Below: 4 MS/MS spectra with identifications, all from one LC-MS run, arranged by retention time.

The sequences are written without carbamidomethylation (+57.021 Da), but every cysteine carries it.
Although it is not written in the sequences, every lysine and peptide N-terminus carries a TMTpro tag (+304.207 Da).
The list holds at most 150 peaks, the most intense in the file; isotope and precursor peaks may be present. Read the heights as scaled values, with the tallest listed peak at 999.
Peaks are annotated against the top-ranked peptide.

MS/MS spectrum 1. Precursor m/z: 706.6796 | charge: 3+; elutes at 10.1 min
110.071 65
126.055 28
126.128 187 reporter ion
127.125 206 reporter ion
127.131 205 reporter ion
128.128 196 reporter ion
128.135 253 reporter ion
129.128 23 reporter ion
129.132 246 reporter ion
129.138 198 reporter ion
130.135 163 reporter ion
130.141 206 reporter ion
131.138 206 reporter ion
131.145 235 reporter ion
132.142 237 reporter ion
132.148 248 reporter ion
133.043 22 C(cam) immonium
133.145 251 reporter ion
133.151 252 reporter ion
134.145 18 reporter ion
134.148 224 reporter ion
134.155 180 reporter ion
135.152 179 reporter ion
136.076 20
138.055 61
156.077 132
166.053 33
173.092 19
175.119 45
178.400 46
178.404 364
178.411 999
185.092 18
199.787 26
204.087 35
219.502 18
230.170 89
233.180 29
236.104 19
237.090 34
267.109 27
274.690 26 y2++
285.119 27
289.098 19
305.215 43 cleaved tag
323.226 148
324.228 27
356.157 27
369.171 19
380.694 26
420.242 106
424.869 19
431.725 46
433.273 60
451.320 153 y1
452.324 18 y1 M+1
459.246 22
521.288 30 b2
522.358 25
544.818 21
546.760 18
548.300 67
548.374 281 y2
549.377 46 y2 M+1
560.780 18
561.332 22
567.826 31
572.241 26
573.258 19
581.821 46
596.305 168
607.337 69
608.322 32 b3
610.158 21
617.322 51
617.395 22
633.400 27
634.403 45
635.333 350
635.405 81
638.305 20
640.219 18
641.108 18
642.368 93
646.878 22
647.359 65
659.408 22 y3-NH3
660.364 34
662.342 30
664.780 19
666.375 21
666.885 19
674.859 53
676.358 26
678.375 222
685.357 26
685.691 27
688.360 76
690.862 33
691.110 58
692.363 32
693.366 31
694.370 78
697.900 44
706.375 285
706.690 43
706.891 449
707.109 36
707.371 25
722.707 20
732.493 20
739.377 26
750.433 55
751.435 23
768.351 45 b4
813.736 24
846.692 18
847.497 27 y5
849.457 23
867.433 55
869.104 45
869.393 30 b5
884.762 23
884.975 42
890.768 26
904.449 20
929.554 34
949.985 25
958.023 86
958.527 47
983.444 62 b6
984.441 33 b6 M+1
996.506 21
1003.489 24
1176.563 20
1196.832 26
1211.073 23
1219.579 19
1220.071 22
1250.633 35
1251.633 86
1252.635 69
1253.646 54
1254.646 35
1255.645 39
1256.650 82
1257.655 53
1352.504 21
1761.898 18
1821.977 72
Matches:
#1 TDSCTNCQGNQPK, probability 0.90
Molecular formula: C72[13C]14H142N22[15N]4O31S2; Error: +2.0 ppm; Matched intensity: 41%

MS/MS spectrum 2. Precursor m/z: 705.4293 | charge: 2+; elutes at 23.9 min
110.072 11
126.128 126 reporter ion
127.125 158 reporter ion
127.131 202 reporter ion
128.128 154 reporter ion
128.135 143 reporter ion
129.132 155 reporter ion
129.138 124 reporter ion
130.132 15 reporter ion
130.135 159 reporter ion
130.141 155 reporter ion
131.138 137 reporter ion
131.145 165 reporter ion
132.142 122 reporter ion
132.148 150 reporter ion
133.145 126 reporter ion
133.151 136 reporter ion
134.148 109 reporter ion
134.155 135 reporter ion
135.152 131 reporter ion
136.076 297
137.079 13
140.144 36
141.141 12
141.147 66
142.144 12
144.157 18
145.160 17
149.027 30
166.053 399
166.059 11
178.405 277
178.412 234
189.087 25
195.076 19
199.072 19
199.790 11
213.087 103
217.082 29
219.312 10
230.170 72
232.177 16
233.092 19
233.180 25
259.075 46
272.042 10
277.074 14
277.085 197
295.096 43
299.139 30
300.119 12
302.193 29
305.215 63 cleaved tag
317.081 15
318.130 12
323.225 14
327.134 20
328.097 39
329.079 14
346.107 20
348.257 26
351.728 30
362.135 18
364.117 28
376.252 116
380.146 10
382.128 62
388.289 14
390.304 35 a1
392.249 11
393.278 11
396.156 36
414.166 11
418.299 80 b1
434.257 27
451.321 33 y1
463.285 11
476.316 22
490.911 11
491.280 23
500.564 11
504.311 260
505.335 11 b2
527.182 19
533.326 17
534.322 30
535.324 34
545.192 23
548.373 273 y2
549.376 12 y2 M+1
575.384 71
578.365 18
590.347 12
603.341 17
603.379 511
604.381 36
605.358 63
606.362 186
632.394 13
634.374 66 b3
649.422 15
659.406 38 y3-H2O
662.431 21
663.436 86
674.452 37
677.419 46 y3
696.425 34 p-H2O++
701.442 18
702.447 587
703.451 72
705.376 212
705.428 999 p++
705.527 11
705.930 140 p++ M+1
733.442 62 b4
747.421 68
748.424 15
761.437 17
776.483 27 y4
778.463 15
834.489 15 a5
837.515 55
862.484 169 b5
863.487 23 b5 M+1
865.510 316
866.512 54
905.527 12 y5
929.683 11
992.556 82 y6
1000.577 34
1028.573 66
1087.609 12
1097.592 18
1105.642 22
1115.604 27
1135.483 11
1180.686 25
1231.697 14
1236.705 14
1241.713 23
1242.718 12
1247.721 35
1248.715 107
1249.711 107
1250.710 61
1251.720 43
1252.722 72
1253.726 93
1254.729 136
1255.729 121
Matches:
#1 ISEVEPK, probability 0.90
Molecular formula: C51[13C]14H110N10[15N]4O19; Error: +1.3 ppm; Matched intensity: 42%

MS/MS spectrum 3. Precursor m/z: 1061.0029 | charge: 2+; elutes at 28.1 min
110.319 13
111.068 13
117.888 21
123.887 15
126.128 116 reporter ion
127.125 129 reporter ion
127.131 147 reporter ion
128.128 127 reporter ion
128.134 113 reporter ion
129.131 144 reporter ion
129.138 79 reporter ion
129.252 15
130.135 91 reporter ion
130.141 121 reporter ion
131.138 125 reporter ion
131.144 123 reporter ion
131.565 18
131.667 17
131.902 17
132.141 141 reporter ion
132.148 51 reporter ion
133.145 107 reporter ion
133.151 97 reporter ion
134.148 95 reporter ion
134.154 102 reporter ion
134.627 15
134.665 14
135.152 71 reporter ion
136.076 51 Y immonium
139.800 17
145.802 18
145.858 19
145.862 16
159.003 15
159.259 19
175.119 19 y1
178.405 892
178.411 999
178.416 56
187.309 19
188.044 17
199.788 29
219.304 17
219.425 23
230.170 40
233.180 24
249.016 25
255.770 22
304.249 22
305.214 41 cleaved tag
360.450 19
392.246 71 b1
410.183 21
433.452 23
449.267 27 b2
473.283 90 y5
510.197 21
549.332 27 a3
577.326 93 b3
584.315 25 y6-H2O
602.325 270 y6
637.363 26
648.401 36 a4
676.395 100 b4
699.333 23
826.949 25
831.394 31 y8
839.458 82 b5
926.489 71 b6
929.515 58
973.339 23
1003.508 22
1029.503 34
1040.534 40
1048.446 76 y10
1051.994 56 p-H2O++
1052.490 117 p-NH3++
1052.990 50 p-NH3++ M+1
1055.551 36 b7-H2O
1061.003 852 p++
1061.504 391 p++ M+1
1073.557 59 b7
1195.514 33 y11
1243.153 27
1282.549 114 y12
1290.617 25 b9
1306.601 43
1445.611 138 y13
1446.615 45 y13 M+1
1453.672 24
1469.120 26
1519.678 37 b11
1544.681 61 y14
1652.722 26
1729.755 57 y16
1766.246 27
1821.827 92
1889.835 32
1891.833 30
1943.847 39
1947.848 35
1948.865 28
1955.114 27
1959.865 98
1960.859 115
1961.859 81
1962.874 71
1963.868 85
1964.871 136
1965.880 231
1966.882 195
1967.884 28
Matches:
#1 SGQVYSFGCNDEGALGR, probability 0.99
Molecular formula: C83[13C]7H138N24[15N]2O31S; Error: -0.2 ppm; Matched intensity: 55%

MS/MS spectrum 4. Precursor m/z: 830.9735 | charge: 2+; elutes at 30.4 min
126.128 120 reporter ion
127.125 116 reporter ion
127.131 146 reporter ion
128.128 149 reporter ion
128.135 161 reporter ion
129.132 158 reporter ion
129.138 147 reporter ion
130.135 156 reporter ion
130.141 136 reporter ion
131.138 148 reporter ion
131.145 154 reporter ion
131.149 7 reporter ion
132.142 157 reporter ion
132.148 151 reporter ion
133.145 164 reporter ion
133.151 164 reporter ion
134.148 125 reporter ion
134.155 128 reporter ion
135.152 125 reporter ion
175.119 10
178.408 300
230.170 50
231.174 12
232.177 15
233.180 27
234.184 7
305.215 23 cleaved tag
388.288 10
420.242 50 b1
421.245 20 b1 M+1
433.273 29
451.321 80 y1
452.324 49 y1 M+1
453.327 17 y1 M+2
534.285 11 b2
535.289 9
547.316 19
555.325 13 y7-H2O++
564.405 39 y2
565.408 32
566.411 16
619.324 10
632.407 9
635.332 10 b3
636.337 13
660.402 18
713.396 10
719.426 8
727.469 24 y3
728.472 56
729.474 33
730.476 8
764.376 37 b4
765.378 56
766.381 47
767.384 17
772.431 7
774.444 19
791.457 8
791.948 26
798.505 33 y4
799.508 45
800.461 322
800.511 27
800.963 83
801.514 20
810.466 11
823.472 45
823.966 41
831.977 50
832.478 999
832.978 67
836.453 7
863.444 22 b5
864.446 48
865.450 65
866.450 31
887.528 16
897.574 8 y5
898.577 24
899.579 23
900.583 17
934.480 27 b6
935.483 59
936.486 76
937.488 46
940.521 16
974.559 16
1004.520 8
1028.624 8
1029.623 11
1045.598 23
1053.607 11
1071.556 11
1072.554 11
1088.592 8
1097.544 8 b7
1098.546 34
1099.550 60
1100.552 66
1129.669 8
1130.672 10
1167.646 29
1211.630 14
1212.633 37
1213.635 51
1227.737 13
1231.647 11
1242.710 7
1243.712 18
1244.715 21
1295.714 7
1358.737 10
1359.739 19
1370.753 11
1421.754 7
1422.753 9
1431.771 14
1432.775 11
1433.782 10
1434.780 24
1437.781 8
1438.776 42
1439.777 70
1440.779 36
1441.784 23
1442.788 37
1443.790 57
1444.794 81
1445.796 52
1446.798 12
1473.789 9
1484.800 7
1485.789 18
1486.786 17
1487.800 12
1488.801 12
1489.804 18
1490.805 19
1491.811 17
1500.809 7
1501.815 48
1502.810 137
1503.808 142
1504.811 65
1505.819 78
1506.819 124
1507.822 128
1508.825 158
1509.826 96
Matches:
#1 DNTEVAYLK, probability 0.90
Molecular formula: C62[13C]14H123N13[15N]4O23; Error: -0.3 ppm; Matched intensity: 37%

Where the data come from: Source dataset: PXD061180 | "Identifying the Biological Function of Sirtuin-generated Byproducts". The biological source of the sample is Homo sapiens. Sample conditions: strain: HCT116; material: cell lysate; extract: soluble fraction after 48-58 °C heat gradient; multiplexed treatments: water control, O-acetyl-ADP-ribose, ADP-ribose, nicotinamide, NAD, AMP (1 mM each). The digest was prepared with trypsin. The instrument was Orbitrap Fusion Lumos, and the fragmentation method was HCD.